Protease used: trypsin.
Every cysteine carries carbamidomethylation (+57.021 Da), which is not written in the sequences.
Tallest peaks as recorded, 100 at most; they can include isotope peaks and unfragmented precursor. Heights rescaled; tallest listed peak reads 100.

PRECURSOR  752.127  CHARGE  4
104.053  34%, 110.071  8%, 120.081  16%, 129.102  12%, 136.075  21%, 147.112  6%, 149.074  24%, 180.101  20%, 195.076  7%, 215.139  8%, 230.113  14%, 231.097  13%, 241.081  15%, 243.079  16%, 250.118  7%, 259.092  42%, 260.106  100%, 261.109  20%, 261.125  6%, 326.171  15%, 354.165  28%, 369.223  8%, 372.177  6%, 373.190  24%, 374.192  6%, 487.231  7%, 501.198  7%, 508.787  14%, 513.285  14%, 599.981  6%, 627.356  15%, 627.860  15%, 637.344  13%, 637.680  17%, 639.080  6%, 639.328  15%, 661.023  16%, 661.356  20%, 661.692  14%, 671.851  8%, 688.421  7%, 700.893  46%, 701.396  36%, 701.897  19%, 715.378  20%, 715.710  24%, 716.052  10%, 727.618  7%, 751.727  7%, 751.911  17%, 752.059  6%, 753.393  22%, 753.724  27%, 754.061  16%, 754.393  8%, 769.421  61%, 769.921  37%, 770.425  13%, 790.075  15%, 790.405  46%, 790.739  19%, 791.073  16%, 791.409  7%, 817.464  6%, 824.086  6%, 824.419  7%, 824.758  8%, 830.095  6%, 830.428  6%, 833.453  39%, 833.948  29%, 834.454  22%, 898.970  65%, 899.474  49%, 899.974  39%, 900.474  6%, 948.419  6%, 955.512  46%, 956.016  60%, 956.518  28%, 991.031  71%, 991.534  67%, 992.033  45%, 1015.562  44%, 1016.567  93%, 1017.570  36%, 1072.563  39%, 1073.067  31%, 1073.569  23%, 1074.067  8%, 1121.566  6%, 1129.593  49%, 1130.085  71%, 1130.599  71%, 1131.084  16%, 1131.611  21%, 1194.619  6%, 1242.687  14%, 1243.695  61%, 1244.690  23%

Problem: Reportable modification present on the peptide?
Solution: Yes. Present: oxidation on M4.

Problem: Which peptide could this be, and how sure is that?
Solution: EEIM[Oxidation]TQNYALMQHFVLVTQGMRPPR
Match confidence: 0.99
Runners-up: none

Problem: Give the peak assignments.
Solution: y17++ (991.031), y19++ iso1 (1130.085), y17++ iso1 (991.534), y15++ (898.970), y13++ (769.421), y16++ iso1 (956.016), y19++ (1129.593), y15++ iso1 (899.474), y12++ (700.893), y16++ (955.512), y17++ iso2 (992.033), b2 (259.092), y14++ (833.453), y15++ iso2 (899.974), y18++ (1072.563), y13++ iso1 (769.921), y12++ iso1 (701.396), M immonium (104.053), y18++ iso1 (1073.067), y14++ iso1 (833.948), b3-H2O (354.165), y16++ iso2 (956.518), y18+++ iso1 (715.710), y18++ iso2 (1073.569), y14++ iso2 (834.454), Y immonium (136.075), y18+++ (715.378), y17+++ iso1 (661.356), y12++ iso2 (701.897), y16+++ iso1 (637.680), y17+++ (661.023), F immonium (120.081), y11++ (627.356), y11++ iso1 (627.860), b2-H2O (241.081), int TQ (230.113), y13+++ (513.285), y17+++ iso2 (661.692), a2 (231.097), y16+++ (637.344), y13++ iso2 (770.425), H immonium (110.071), y18++ iso3 (1074.067), y3 (369.223), b4-H2O (501.198), b3 (372.177), int IM[Oxidation] (261.125), y15++ iso3 (900.474)
Probable second peptide in the scan: MQLNPTEISDLIK, charge 2, m/z 751.40; its peaks: y1 (147.112), b2 (260.106), b3 (373.190), b4 (487.231), y6 (688.421), y7 (817.464), y9 (1015.562), y11 (1242.687)